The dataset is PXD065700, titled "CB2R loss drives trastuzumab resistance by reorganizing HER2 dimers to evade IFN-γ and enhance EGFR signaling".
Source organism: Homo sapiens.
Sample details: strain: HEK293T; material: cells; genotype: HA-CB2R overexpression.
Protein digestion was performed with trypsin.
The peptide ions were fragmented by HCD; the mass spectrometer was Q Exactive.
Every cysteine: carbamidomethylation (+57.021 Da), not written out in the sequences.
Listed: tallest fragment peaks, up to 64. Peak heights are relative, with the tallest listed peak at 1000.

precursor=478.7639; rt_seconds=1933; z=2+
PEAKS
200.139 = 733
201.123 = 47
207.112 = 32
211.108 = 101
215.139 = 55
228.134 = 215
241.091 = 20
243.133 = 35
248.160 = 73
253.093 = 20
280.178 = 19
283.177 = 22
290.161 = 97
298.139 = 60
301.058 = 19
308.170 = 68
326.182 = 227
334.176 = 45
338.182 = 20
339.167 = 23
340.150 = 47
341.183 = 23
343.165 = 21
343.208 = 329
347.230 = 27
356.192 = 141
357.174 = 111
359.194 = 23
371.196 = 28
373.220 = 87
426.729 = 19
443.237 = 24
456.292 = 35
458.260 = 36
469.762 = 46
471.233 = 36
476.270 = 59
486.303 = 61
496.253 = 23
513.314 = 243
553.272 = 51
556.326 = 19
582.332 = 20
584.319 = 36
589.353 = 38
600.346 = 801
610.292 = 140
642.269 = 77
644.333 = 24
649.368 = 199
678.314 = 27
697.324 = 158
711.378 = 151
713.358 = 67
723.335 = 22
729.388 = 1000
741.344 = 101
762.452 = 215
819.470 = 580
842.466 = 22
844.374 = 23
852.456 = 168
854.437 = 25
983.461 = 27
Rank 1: NLESGIPAR - 99%
Mods: none | Elemental formula: C40H69N13O14 | Monoisotopic mass: 955.5087 Da | Mass error: +4.8 ppm | Explained intensity: 56% | Bonds covered: 6 of 8 | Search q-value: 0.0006 | Order not shown by the fragments: P7-R9
Annotated peaks:
* 343.208 = y3
* 456.292 = y4
* 513.314 = y5
* 600.346 = y6
* 729.388 = y7
* 842.466 = y8
* 228.134 = b2
* 357.174 = b3
* 326.182 = y3-NH3
* 582.332 = y6-H2O
* 356.192 = y7-H2O 2+
* 211.108 = b2-NH3
* 339.167 = b3-H2O
* 340.150 = b3-NH3
* 200.139 = a2
* 215.139 = internal-LE-CO
* 243.133 = internal-LE